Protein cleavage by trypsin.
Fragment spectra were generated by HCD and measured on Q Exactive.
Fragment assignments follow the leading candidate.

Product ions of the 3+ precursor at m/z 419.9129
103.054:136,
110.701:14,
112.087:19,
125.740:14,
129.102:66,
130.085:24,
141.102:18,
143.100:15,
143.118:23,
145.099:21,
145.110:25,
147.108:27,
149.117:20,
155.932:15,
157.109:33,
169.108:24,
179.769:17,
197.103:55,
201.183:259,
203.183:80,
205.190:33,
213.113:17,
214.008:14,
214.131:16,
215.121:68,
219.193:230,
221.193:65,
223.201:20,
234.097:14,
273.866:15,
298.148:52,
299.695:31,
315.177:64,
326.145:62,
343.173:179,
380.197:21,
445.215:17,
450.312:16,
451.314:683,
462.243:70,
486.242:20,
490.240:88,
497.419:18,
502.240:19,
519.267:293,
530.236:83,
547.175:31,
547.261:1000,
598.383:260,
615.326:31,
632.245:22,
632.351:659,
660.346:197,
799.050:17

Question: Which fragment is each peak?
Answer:
ion	m/z
y1 +K[iTRAQ8plex]	451.314
y2 +F	598.383
y2++	299.695
b2 +RG	214.131
b3 +E	343.173
b4 +F	490.240
b5 +G	547.261
b6 +I	660.346
b2-NH3	197.103
b3-NH3	326.145
b5-NH3	530.236
a3	315.177
a4	462.243
a5	519.267
a6	632.351
imm. R-NH3	112.087

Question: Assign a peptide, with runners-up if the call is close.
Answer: RGEFGIFK[iTRAQ8plex], very strong

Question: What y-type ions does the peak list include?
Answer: y1 and y2.

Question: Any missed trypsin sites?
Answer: 1, located after R1.

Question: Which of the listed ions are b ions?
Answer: b2, b3, b4, b5 and b6.

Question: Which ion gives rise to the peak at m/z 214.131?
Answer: Ion b2 is the peak at m/z 214.131: the first 2 residues (RG), charge 1+.